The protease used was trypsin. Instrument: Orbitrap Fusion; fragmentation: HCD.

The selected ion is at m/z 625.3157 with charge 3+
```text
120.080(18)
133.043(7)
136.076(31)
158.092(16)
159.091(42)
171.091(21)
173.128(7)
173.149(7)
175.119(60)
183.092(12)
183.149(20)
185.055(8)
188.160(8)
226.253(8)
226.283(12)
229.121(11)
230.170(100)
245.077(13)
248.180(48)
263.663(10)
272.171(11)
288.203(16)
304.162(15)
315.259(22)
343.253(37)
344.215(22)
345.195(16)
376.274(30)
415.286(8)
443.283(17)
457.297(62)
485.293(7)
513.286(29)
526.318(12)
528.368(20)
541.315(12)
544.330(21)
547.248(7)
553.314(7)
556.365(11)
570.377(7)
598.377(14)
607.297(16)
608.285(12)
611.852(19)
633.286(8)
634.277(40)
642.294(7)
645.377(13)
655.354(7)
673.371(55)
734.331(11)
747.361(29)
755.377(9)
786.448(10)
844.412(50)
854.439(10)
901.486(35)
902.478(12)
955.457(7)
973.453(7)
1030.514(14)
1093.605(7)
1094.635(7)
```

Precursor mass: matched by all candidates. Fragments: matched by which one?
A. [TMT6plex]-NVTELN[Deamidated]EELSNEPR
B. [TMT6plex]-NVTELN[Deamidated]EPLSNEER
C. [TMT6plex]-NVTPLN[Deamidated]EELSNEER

B, peptide [TMT6plex]-NVTELN[Deamidated]EPLSNEER.

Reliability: almost certain, 99%
Peak assignments: 158.092 y1-NH3 | 175.119 y1 | 230.170 cleaved tag | 304.162 y2 | 344.215 b1 | 415.286 a2 | 443.283 b2 | 526.318 b3-H2O | 544.330 b3 | 547.248 y4 | 634.277 y5 | 645.377 a4 | 655.354 b4-H2O | 673.371 b4 | 747.361 y6 | 786.448 b5 | 844.412 y7 | 901.486 b6 | 955.457 y8-H2O | 973.453 y8 | 1030.514 b7